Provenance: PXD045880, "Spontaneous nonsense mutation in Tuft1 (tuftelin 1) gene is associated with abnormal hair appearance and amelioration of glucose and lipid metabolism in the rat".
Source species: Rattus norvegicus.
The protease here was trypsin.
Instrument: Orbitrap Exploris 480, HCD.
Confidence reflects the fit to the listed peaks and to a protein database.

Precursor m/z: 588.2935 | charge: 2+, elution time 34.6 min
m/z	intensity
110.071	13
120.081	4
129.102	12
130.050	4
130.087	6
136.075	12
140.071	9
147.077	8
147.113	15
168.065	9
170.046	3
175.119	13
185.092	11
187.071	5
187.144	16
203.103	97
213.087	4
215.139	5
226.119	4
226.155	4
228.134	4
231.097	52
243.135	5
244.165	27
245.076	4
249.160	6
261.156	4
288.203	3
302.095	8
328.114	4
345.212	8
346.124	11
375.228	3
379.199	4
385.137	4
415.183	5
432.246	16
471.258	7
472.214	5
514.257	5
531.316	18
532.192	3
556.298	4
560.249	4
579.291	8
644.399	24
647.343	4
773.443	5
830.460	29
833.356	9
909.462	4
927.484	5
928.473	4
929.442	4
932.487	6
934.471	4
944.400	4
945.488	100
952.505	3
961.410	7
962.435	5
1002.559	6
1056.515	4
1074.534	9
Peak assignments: 129.102 (y1-H2O) | 130.087 (y1-NH3) | 147.113 (y1) | 187.071 (internal-GE) | 203.103 (a2) | 213.087 (b2-H2O) | 215.139 (internal-EI-CO) | 226.155 (y2-H2O) | 231.097 (b2) | 243.135 (internal-EI) | 244.165 (y2) | 245.076 (internal-ED) | 328.114 (b3-H2O) | 345.212 (y3) | 346.124 (b3) | 385.137 (b4-H2O) | 415.183 (internal-DGEI) | 432.246 (y4) | 531.316 (y5) | 532.192 (b5) | 579.291 (precursor-H2O++) | 644.399 (y6) | 773.443 (y7) | 830.460 (y8) | 927.484 (y9-H2O) | 945.488 (y9) | 1056.515 (y10-H2O) | 1074.534 (y10)
Suggested sequence: TEDGEIVSTPK [0.99]
Theoretical neutral mass: 1174.5717 Da; Error: +0.6 ppm; Backbone bonds with an ion: 10 of 10; Protein: Nucleoporin 160 (Nup160, D3ZBL6); Protein's organism: Rattus norvegicus; Neutral mass: 1174.572 Da; Order not fixed by the main ion series: none